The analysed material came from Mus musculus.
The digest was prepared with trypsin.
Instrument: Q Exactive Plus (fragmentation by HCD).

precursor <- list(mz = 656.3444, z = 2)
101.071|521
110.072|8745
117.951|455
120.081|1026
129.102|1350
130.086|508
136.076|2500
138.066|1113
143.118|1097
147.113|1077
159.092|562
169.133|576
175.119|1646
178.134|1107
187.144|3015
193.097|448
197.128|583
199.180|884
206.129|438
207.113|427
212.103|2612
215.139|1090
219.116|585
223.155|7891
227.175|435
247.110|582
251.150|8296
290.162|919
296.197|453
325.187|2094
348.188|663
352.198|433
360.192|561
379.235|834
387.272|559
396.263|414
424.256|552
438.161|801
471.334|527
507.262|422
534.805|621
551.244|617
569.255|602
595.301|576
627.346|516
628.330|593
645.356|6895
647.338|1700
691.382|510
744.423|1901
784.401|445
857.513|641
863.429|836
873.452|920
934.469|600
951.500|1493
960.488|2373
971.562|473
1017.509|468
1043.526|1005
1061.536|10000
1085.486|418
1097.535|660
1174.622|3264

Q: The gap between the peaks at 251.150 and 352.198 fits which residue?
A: Subtraction gives 101.048, which matches the residue mass of threonine (T) (101.048).

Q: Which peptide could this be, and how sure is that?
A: HLTSGNWEVIR
Probability: 0.99

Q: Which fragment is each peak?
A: 175.119 y1, 387.272 y3, 873.452 y7, 960.488 y8, 1061.536 y9, 1174.622 y10, 251.150 b2, 352.198 b3, 1043.526 y9-H2O, 223.155 a2, 647.338 precursor-H2O^2, 187.144 LT-CO internal, 197.128 LT-H2O internal, 215.139 LT internal, 110.072 imm. H, 159.092 imm. W
Probably mixed in: EDPNLVPSISNK (2+, m/z 656.84): 147.113 y1, 348.188 y3, 569.255 b5, 645.356 y6, 744.423 y7, 857.513 y8